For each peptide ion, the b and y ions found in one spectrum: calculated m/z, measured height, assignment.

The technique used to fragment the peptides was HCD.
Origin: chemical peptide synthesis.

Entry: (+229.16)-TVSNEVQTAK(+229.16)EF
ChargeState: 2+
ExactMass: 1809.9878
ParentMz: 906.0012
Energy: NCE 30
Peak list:
331.22:79 [b1]
430.29:69 [b2]
517.32:27 [b3]
631.36:21 [b4]
652.39:45 [y3]
723.42:33 [y4]
758.94:83 [b10++]
760.40:59 [b5]
823.46:100 [b11++]
824.47:95 [y5]
859.47:51 [b6]
952.53:37 [y6]
987.53:30 [b7]
1051.60:30 [y7]
1088.58:19 [b8]
1159.62:11 [b9]
1180.64:9 [y8]
1294.68:19 [y9]
1381.72:37 [y10]
1480.78:13 [y11]

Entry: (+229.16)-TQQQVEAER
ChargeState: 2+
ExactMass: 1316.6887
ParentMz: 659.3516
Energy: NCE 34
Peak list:
175.12:100 [y1]
304.16:5 [y2]
331.22:32 [b1]
375.20:60 [y3]
459.28:19 [b2]
504.24:10 [y4]
587.34:24 [b3]
603.31:6 [y5]
715.39:38 [b4]
731.37:8 [y6]
814.46:31 [b5]
859.43:14 [y7]
943.50:45 [b6]
987.49:18 [y8]
1014.54:16 [b7]
1143.58:26 [b8]

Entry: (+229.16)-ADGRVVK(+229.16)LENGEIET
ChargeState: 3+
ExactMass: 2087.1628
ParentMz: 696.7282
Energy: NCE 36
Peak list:
120.07:19 [y1]
249.11:8 [y2]
301.21:6 [b1]
315.18:11 [b4++]
362.19:3 [y3]
416.23:73 [b2]
592.88:5 [b7++]
649.42:3 [b8++]
713.94:12 [b9++]
770.96:9 [b10++]
799.47:19 [b11++]
827.49:6 [b6]
836.98:31 [y13++]
864.00:100 [b12++]
920.54:9 [b13++]

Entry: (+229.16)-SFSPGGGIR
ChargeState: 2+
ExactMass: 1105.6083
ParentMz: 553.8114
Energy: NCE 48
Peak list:
175.12:100 [y1]
278.66:1 [y6++]
288.20:7 [y2]
317.20:61 [b1]
345.22:5 [y3]
402.25:6 [y4]
459.27:8 [y5]
464.27:44 [b2]
551.30:79 [b3]
556.32:34 [y6]
643.35:10 [y7]
705.38:10 [b5]
762.40:20 [b6]
790.42:10 [y8]
819.42:19 [b7]

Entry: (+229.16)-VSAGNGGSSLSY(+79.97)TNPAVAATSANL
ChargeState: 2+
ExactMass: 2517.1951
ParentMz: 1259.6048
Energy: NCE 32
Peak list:
246.14:56 [y2]
317.18:14 [y3]
329.24:24 [b1]
404.21:18 [y4]
416.27:20 [b2]
487.31:36 [b3]
505.26:26 [y5]
576.30:25 [y6]
647.34:49 [y7]
658.37:73 [b5]
859.45:34 [b8]
914.49:45 [y10]
946.48:34 [b9]
1059.56:100 [b10]
1146.60:42 [b11]
1490.67:23 [b13]
1604.72:75 [b14]

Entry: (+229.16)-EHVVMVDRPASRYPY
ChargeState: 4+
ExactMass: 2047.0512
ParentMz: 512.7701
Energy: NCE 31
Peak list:
248.64:27 [b2++]
279.13:7 [y2]
298.17:27 [b3++]
347.71:12 [b4++]
359.21:13 [b1]
399.22:2 [b8+++]
413.23:2 [b5++]
442.20:1 [y3]
496.27:100 [b2]
505.26:16 [y8++]
562.78:5 [y9++]
595.34:18 [b3]
612.31:27 [y10++]
677.83:97 [y11++]
685.33:1 [y5]
694.41:2 [b4]
727.37:79 [y12++]
776.90:7 [y13++]
853.42:5 [y7]

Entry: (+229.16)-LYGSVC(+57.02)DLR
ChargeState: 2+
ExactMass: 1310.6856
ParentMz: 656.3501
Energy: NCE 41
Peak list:
175.12:35 [y1]
288.20:100 [y2]
343.25:22 [b1]
403.23:2 [y3]
506.32:9 [b2]
563.34:9 [b3]
650.37:22 [b4]
662.33:1 [y5]
749.44:7 [b5]
806.38:5 [y7]
909.47:2 [b6]
969.45:9 [y8]
1024.50:14 [b7]

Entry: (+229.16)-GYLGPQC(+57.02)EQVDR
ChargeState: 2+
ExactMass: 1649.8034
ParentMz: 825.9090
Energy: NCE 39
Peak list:
175.12:100 [y1]
287.19:67 [b1]
290.15:9 [y2]
450.26:82 [b2]
517.27:29 [y4]
563.34:57 [b3]
620.36:66 [b4]
646.32:11 [y5]
806.35:8 [y6]
845.47:31 [b6]
1005.50:7 [b7]
1031.46:16 [y8]
1088.48:40 [y9]
1134.55:10 [b8]
1201.56:17 [y10]
1476.70:7 [b11]

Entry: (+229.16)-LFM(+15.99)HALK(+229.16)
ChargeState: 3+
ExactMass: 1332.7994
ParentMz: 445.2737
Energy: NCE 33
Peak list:
343.25:11 [b1]
349.23:14 [y4++]
376.28:56 [y1]
387.71:50 [b4++]
423.23:15 [b5++]
489.36:100 [y2]
490.32:25 [b2]
560.40:61 [y3]
637.36:30 [b3]
697.46:4 [y4]
774.42:2 [b4]

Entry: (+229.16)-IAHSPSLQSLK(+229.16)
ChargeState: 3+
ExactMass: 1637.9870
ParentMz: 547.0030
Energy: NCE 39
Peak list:
245.18:2 [y2++]
276.18:46 [b3++]
319.69:44 [b4++]
343.25:19 [b1]
368.22:18 [b5++]
376.28:75 [y1]
411.74:48 [b6++]
414.29:55 [b2]
468.28:8 [b7++]
489.36:43 [y2]
501.31:4 [y7++]
532.31:7 [b8++]
551.35:55 [b3]
576.39:100 [y3]
638.38:54 [b4]
704.45:52 [y4]
817.53:14 [y5]
822.47:7 [b6]
904.57:12 [y6]
935.55:5 [b7]
1001.62:4 [y7]

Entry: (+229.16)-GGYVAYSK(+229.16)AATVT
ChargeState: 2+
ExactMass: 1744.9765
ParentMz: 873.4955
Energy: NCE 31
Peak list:
219.13:2 [y2]
287.19:11 [b1]
344.21:13 [b2]
507.28:32 [b3]
606.34:33 [b4]
642.87:35 [b8++]
677.38:27 [b5]
678.39:59 [b9++]
713.91:68 [b10++]
764.43:100 [b11++]
813.97:67 [b12++]
819.51:6 [y6]
840.45:14 [b6]
906.55:11 [y7]
927.48:5 [b7]
1069.61:8 [y8]
1140.65:11 [y9]
1239.71:4 [y10]
1284.74:1 [b8]
1402.78:1 [y11]
1459.80:1 [y12]